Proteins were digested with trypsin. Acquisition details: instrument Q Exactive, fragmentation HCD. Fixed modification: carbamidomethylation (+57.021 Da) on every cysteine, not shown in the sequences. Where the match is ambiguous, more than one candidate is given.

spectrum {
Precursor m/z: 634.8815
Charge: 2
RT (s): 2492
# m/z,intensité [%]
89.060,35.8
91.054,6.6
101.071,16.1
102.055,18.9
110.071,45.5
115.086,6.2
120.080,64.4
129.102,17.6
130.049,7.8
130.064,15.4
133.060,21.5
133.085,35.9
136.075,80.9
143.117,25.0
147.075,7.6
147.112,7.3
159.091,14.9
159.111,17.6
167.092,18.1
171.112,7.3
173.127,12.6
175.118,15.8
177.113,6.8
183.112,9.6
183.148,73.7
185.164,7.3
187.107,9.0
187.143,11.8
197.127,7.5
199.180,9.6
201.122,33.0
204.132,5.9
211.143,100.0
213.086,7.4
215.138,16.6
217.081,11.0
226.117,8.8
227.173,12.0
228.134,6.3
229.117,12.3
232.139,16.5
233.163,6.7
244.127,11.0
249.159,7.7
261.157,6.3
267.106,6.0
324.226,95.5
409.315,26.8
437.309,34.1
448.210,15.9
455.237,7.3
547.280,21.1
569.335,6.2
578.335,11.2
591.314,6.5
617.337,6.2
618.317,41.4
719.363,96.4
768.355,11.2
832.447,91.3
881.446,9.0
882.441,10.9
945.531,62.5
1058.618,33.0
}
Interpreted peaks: 102.055 is imm E; 143.117 is internal AV-CO; 159.111 is internal VS-CO; 171.112 is internal AV; 175.118 is y1; 183.148 is a2; 187.107 is internal VS; 187.143 is internal LT-CO; 197.127 is internal LT-H2O; 199.180 is internal LL-CO; 211.143 is b2; 215.138 is internal LT; 217.081 is internal SE; 227.173 is internal LL; 232.139 is y2; 324.226 is b3; 409.315 is a4; 437.309 is b4; 448.210 is y4; 547.280 is y5; 569.335 is y11-H2O^2; 578.335 is y11^2; 618.317 is y6; 719.363 is y7; 832.447 is y8; 945.531 is y9; 1058.618 is y10
Peptide candidates:
  LPLLLTAVSEGR [confident]
Molecular formula: C57H101N15O17
Calculated mass: 1267.7500 Da
Matched intensity: 60%
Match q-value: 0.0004
Observed mass: 1267.748 Da